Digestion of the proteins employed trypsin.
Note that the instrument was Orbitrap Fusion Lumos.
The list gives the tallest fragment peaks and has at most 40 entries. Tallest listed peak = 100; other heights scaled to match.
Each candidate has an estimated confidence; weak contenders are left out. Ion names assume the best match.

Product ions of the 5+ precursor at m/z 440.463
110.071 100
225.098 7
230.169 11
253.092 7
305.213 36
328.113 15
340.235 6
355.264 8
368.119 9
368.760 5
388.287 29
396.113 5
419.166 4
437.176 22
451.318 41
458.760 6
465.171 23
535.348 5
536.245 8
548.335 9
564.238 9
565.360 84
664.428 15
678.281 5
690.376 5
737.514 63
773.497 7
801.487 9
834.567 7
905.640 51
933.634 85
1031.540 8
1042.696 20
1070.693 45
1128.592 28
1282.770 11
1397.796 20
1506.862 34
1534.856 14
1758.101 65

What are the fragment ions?
110.071 imm. H
225.098 int(DH-CO)
253.092 int(DH)
305.213 cleaved tag
328.113 int(PN(+0.98)D)
368.119 int(N(+0.98)DH)
451.318 y1
458.760 y5++
465.171 int(HPN(+0.98)D)
548.335 y2-NH3
564.238 int(PN(+0.98)DHV)
565.360 y2
664.428 y3
678.281 int(PN(+0.98)DHVN)
737.514 b1
801.487 y4
834.567 b2
905.640 a3
933.634 b3
1031.540 y6
1042.696 a4
1070.693 b4
1128.592 y7
1282.770 b6
1397.796 b7
1506.862 a8
1534.856 b8

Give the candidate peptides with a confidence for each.
#1 (+304.21)-K(+304.21)PVHPN(+0.98)DHVNK(+304.21), high, 99%

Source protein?
Fumarate hydratase, mitochondrial (Fh, P97807), residues 170 to 180.

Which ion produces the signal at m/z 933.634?
What appears at m/z 933.634 is b3, namely the first 3 residues (KPV), charge 1+.